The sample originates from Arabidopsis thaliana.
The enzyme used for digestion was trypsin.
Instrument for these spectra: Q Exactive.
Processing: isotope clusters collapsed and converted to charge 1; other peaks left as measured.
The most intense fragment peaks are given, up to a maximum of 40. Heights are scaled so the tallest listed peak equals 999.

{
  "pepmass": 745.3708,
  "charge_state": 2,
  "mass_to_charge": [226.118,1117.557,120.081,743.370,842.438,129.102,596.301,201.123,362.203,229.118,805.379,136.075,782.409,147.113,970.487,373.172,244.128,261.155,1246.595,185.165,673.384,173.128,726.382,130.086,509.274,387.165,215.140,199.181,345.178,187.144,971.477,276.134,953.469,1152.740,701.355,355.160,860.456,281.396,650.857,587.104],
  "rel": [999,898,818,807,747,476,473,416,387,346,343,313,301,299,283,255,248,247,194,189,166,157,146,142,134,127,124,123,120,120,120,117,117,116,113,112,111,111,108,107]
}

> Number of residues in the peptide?
The peptide has 13 residues.

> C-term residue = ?
Lysine, i.e. K.

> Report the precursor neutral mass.
The calculation (m/z − 1.00728) × 2 returns 1488.727 Da.

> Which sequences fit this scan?
  GSVEFQVFSFTNK (very high, 99%)

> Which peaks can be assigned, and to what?
147.113 [y1], 261.155 [y2], 362.203 [y3], 509.274 [y4], 596.301 [y5], 743.370 [y6], 842.438 [y7], 970.487 [y8], 1117.557 [y9], 1246.595 [y10], 244.128 [b3], 373.172 [b4], 129.102 [y1-H2O], 130.086 [y1-NH3], 345.178 [y3-NH3], 953.469 [y8-NH3], 226.118 [b3-H2O], 355.160 [b4-H2O], 201.123 [VE-CO internal], 229.118 [VE internal], 276.134 [FQ internal], 120.081 [imm F]

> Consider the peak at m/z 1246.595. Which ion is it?
The ion y10 gives the peak at m/z 1246.595; it corresponds to the last 10 residues (EFQVFSFTNK), charge 1+.

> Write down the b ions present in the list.
b3 and b4.

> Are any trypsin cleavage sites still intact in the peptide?
No site was missed.